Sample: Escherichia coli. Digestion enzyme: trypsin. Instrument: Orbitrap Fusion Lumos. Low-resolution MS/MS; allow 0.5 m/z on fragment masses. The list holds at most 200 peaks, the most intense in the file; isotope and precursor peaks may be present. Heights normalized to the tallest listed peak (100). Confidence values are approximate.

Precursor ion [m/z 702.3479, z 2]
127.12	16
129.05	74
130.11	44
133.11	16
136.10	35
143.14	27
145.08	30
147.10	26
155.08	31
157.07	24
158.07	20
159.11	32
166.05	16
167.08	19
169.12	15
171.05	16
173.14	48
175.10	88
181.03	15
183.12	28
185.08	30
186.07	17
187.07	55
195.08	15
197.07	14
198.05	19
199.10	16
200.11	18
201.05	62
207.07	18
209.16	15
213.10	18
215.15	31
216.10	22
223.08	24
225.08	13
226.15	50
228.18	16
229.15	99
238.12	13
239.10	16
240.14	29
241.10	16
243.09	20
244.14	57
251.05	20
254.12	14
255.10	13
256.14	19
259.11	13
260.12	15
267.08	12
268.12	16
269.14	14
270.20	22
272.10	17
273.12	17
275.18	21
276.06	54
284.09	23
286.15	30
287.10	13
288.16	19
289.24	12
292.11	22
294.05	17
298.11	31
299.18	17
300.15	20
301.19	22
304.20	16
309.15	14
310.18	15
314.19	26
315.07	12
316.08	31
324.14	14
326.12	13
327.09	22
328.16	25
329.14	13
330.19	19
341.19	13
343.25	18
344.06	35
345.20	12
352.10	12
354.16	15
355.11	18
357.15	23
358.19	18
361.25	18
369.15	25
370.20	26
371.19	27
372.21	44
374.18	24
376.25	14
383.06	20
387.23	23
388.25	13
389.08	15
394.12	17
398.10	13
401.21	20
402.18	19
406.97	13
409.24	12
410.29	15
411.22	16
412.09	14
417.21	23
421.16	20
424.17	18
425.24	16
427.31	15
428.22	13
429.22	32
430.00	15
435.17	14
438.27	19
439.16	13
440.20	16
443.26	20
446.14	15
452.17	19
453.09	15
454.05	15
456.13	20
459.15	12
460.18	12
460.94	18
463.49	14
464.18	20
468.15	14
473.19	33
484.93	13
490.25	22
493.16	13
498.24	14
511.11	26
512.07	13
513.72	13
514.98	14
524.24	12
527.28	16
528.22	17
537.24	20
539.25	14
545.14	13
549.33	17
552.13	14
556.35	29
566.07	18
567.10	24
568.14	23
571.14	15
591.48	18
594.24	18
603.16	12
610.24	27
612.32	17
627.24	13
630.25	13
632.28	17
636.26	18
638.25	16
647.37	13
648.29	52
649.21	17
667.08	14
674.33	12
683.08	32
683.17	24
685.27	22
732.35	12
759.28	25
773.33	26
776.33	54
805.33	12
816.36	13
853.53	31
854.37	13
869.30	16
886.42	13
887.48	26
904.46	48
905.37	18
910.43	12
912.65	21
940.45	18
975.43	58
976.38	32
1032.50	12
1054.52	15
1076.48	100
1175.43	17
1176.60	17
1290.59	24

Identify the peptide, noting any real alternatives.
IDVTAQQGTWER
Confidence: confident
Other possibilities: n/a

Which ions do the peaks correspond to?
* 157.07 = y1-H2O
* 159.11 = immonium W
* 175.10 = y1
* 201.05 = a2
* 229.15 = b2
* 300.15 = a3
* 304.20 = y2
* 310.18 = b3-H2O
* 328.16 = b3
* 401.21 = a4
* 411.22 = b4-H2O
* 429.22 = b4
* 490.25 = y3
* 648.29 = y5
* 649.21 = y5 iso1
* 776.33 = y6
* 904.46 = y7
* 905.37 = y7 iso1
* 975.43 = y8
* 976.38 = y8 iso1
* 1076.48 = y9
* 1290.59 = y11

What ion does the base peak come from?
m/z 1076.48, ion y9, the last 9 residues (TAQQGTWER), charge 1+.

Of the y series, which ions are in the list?
y1, y2, y3, y5, y6, y7, y8, y9 and y11.

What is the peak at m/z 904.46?
m/z 904.46 is due to y7, that is, the last 7 residues (QQGTWER), charge 1+.